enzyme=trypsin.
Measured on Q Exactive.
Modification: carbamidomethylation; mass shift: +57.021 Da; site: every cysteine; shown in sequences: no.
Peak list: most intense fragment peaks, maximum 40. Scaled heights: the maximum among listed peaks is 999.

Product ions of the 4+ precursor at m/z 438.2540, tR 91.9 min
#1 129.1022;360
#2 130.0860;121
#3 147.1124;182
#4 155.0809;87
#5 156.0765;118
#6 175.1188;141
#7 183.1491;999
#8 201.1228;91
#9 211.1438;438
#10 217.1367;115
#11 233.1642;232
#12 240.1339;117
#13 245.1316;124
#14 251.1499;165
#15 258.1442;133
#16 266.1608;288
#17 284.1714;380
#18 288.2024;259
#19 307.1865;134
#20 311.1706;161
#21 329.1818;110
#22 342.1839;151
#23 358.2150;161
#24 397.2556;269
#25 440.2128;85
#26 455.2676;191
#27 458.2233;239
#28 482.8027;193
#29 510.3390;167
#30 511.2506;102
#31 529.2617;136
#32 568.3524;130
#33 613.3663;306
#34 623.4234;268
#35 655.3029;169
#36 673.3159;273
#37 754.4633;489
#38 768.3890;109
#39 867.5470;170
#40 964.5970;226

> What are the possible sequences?
KEAEASGLPIMLIIHK 0.99

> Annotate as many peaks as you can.
129.1022 y1-18
130.0860 y1-17
147.1124 y1
183.1491 internal LP-28
211.1438 internal LP
217.1367 internal IM-28
240.1339 b2-18
245.1316 internal IM
251.1499 internal IH
258.1442 b2
266.1608 y2-18
284.1714 y2
311.1706 b3-18
329.1818 b3
342.1839 internal PIM
358.2150 internal IML
397.2556 y3
440.2128 b4-18
455.2676 internal LPIM
458.2233 b4
482.8027 y8^2
510.3390 y4
511.2506 b5-18
529.2617 b5
568.3524 internal PIMLI
623.4234 y5
655.3029 b7-18
673.3159 b7
754.4633 y6
768.3890 b8-18
867.5470 y7
964.5970 y8

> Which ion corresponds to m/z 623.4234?
Identity of m/z 623.4234: y5 - the last 5 residues (LIIHK), charge 1+.

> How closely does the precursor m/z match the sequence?
Compared with the calculated m/z (438.2537), the error amounts to +0.6 ppm.

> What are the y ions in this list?
y1, y2, y3, y4, y5, y6, y7 and y8.